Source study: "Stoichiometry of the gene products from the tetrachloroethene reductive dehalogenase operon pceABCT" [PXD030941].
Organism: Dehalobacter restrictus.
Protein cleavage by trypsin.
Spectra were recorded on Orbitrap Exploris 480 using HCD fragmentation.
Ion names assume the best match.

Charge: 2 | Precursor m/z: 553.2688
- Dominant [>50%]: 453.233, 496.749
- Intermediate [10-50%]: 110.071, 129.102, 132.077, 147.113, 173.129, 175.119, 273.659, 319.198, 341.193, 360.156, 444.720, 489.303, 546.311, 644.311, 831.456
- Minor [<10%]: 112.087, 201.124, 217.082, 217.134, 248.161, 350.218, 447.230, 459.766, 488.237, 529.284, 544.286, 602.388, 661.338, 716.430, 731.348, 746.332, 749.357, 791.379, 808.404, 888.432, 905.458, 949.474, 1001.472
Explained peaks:
* 147.113 = y1 +K
* 248.161 = y2 +T
* 319.198 = y3 +A
* 489.303 = y5 +GI
* 602.388 = y6 +L
* 716.430 = y7 +N
* 831.456 = y8 +D
* 129.102 = y1-H2O
Sequence: NC(+57.02)DNLGIATK - 90%
Modified residues: carbamidomethylation on C2 | Formula: C44H76N14O17S | Theoretical neutral mass: 1104.5234 Da | Mass error: -0.3 ppm | Matched intensity: 16% | Cleavages seen: 7 of 9 | Neutral mass: 1104.523 Da | Stretches of unproven order: N1-C2, G6-I7